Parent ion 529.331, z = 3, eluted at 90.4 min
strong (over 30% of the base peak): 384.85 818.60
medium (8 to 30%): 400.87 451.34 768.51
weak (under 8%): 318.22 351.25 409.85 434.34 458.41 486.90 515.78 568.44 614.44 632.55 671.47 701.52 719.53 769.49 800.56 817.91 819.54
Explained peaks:
- y1, 451.34
- y3, 671.47
- y4, 768.51
- y4 2+, 384.85
- b3, 632.55
- b4, 719.53
- b5, 818.60
- b5 2+, 409.85
- b6 2+, 458.41
- b8 2+, 568.44
- b4-H2O, 701.52
- b4-H2O 2+, 351.25
- b5-H2O 2+, 400.87
- y4 isotope, 769.49
- b5 isotope, 819.54
Putative peptide: [TMTpro]-TLLSVPGYK[TMTpro] (high)
Modifications: a TMTpro tag on the N-terminus and a TMTpro tag on K9; Elemental formula: C62[13C]14H126N12[15N]4O19; Bond coverage: 5 of 8; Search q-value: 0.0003; Protein's organism: Homo sapiens; Order taken from the database: T1-L3, G7-Y8

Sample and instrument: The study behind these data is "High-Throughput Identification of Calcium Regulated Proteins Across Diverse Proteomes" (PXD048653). Species of origin: Homo sapiens. Recorded for this sample: strain: HEK293T; material: cell lysate, soluble fraction after heating; treatment: thermal gradient 42-62 °C (PISA); fraction: 3. Proteins were digested with trypsin. Instrument = Orbitrap Eclipse; fragmentation = CID. MS2 resolution: low (0.5 m/z tolerance).